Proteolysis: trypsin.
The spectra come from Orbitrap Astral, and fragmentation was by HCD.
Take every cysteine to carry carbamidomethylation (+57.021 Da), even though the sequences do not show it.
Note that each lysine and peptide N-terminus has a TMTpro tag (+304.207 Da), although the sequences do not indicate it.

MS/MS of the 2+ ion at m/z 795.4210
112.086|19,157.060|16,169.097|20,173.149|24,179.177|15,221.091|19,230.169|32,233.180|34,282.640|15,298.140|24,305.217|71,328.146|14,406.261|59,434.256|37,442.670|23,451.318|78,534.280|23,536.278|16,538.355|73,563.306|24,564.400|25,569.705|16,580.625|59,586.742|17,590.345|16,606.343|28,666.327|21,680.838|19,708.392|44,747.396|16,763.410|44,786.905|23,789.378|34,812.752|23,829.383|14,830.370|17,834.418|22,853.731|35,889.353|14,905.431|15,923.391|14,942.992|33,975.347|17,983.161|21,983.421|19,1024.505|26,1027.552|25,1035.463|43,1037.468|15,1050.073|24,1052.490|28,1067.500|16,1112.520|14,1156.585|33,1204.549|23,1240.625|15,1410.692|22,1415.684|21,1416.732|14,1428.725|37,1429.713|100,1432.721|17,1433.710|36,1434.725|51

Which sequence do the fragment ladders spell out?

The neutral mass calculated from the precursor m/z 795.4210 and charge 2+ is 1588.827 Da.

From a start of water plus a proton (19.018), the y ions read from the C-terminal end:
y1 451.318: +432.300 = K(+304.21)
y2 538.355: +87.037 = S
y? 1027.552: +489.197 = a gap of unknown composition
y? 1156.585: +129.033 = E
MH+ - last y ion: 433.25 = E with the terminal +304.21

b series from the N-terminal end, starting value H+ (1.007):
b1 434.256: +433.249 = E with the terminal +304.21
b2 563.306: +129.050 = E
b? 905.431: +342.125 = a gap of unknown composition
b? 1052.490: +147.059 = F
From the last b ion to the whole peptide (MH+, less water): 519.33 = possibly K(+304.21) + S (order not shown)

These steps get as far as EE[gap 342.125]FSK, leaving the gaps open.

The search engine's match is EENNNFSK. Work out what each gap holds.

342.125 = NNN (calculated 342.129)
The peptide's calculated mass is 1588.834 Da.

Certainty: 0.98
Peak labels: 451.318 -> y1, 538.355 -> y2, 1027.552 -> y6, 1156.585 -> y7, 434.256 -> b1, 563.306 -> b2, 905.431 -> b5, 1052.490 -> b6, 1035.463 -> b6-NH3, 406.261 -> a1, 1024.505 -> a6, 786.905 -> prec-NH3++, 305.217 -> intact tag